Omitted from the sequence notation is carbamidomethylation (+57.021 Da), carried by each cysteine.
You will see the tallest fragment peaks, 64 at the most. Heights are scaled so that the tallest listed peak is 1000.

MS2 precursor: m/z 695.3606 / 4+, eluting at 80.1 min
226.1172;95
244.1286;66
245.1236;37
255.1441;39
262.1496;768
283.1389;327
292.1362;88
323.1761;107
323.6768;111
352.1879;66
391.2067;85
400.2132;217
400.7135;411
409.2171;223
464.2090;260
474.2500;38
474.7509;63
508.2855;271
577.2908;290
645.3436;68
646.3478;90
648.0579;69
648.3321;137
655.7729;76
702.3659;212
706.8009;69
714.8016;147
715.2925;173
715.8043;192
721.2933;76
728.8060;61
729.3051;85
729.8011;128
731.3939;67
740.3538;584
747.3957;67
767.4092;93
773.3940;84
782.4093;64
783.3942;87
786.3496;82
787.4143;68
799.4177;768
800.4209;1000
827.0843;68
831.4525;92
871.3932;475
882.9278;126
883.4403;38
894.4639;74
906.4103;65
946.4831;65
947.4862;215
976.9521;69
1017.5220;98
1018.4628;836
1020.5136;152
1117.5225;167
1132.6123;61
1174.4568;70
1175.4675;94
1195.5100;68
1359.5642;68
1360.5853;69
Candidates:
- VSLGKCQLKSLGFDKVFMYLSDSR (almost certain, 99%)
Modifications: only the fixed ones
Elemental formula: C124H200N32O36S2
Monoisotopic mass: 2777.4244 Da
Precursor mass error: -4.0 ppm
Intensity explained: 35%
Protein: Uromodulin (UMOD, P07911)
Protein positions: 342-365
Protein's organism: Homo sapiens
Order taken from the database: V1-L3, G4-Q7, L8-K9, S10-D14, S21-D22, S23-R24
Assignments: y2-NH3+ (245.1236), y2+ (262.1496), y4+ (464.2090), y5+ (577.2908), y6+ (740.3538), b14++ (767.4092), b7+ (773.3940), y21+++ (827.0843), b15++ (831.4525), y7+ (871.3932), y15++ (882.9278), y8+ (1018.4628), y9+ (1117.5225)

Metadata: Sample species: Homo sapiens. The sample: material: urine; method: MStern blot, Q Exactive, 75 min gradient, DDA. The digestion used trypsin. Fragmentation was carried out by HCD.